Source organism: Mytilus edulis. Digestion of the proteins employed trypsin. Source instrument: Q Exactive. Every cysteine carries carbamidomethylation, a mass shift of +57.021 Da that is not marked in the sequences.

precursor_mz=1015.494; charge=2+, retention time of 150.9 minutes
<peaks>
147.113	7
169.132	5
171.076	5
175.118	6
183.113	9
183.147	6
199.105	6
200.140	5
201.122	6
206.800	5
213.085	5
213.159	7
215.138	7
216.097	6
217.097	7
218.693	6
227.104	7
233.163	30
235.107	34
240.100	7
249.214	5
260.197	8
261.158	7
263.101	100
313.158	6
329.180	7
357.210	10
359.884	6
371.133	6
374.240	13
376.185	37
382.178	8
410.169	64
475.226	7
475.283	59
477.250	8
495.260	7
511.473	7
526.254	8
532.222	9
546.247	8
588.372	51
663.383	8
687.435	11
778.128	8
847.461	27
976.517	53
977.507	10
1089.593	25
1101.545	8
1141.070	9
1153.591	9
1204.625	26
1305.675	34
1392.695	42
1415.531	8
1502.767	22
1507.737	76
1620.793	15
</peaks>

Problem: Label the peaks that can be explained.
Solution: y1 +K at 147.113 | y2 +I at 260.197 | y3 +N at 374.240 | y4 +T at 475.283 | y5 +L at 588.372 | y6 +V at 687.435 | y7 +C at 847.461 | y8 +E at 976.517 | y9 +I at 1089.593 | y10 +D at 1204.625 | y11 +T at 1305.675 | y12 +S at 1392.695 | y13 +D at 1507.737 | y14 +L at 1620.793 | b2 +FD at 263.101 | b3 +F at 410.169 | y3-NH3 at 357.210 | a2 at 235.107 | a3 at 382.178 | int. VL at 213.159 | int. LT at 215.138 | int. TN at 216.097 | int. FL-CO at 233.163 | int. FL at 261.158 | int. LTN at 329.180 | int. DFL at 376.185

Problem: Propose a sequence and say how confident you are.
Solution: FDFLDSTDIECVLTNIK 0.99

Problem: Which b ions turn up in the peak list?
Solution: b2 and b3.

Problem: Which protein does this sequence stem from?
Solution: PARP (MEDL_31155, A0A8S3S6V7), residues 131 to 147.

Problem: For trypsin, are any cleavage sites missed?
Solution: None.

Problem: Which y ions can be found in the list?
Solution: y1, y2, y3, y4, y5, y6, y7, y8, y9, y10, y11, y12, y13 and y14.